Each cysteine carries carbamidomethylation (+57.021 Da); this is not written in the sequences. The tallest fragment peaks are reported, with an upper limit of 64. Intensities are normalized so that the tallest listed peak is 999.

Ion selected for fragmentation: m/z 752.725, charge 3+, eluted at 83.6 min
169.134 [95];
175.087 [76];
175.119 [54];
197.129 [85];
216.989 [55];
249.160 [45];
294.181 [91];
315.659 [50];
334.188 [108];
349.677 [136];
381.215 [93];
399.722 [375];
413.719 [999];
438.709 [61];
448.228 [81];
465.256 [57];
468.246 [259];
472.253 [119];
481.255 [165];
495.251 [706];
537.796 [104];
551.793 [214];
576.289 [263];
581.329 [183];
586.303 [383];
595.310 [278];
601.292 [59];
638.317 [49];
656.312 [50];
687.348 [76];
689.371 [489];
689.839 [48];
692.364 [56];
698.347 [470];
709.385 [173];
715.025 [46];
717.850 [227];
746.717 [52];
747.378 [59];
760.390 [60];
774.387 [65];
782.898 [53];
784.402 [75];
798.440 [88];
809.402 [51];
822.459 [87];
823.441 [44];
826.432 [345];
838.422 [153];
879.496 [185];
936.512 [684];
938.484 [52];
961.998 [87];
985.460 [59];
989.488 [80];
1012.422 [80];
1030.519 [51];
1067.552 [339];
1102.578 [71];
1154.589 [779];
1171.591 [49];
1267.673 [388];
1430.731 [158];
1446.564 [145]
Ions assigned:
- a2, 169.13
- b2, 197.13
- y2, 294.18
- b3, 334.19
- y3, 381.22
- b7²⁺, 413.72
- b4, 448.23
- y4, 468.25
- b8²⁺, 495.25
- b9²⁺, 551.79
- b5, 576.29
- y5, 581.33
- b10-H2O²⁺, 586.30
- b10²⁺, 595.31
- y18³⁺, 687.35
- b6, 689.37
- y6-NH3, 692.36
- y6, 709.39
- b13²⁺, 717.85
- prec-H2O³⁺, 746.72
- b14²⁺, 774.39
- y14²⁺, 784.40
- a7, 798.44
- b7-NH3, 809.40
- b7, 826.43
- b15²⁺, 838.42
- y8, 879.50
- y9, 936.51
- b17²⁺, 938.48
- y17²⁺, 962.00
- b8, 989.49
- y18²⁺, 1030.52
- y10, 1067.55
- b9, 1102.58
- y11, 1154.59
- b10-H2O, 1171.59
- y12, 1267.67
- y13, 1430.73
Peptide call: [Delta:H(2)C(2)]-LGHNQLHYLSMGGLQISSFK (0.65)

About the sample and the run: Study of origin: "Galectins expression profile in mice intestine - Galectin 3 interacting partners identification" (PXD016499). Source species: Mus musculus. Recorded for this sample: strain: C57BL/6; material: jejunum enterocytes. enzyme=trypsin. Fragmentation: HCD.